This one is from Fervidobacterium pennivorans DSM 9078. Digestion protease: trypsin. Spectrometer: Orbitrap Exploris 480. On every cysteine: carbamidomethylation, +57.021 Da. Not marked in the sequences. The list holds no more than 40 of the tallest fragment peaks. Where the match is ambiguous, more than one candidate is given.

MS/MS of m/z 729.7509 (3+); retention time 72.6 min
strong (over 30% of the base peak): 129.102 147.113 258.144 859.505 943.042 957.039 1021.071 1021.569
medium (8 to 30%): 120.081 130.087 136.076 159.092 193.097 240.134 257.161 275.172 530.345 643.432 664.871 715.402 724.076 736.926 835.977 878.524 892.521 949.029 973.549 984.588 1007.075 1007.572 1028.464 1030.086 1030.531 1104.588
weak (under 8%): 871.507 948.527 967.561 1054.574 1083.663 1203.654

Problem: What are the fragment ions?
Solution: 147.113 [y1 +K], 275.172 [y2 +Q], 715.402 [y6], 871.507 [y7 +R], 984.588 [y8 +I], 1083.663 [y9 +V], 664.871 [y12^2 +GGM], 530.345 [b4], 643.432 [b5 +I], 859.505 [b7 +TD], 973.549 [b9 +GG], 1104.588 [b10 +M], 1203.654 [b11 +V], 736.926 [b13^2 +IR], 835.977 [b15^2 +PT], 892.521 [b16^2 +L], 957.039 [b17^2 +E], 1021.071 [b18^2 +Q], 129.102 [y1-H2O], 130.087 [y1-NH3], 258.144 [y2-NH3], 967.561 [y8-NH3], 1007.075 [y18-H2O^2], 257.161 [b4-NH3^2], 948.527 [b17-NH3^2], 724.076 [p-NH3^3], 120.081 [Imm-F], 949.029 [b17-NH3^2 13C], 1007.572 [y18-H2O^2 13C], 1021.569 [b18^2 13C]

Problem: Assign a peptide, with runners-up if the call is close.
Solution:
  RLIFITDGGMVIRPTLEQK: 0.99

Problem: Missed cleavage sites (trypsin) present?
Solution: Missed sites: 1, after R1.

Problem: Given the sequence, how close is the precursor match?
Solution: Computed m/z 729.7488, giving +2.9 ppm error.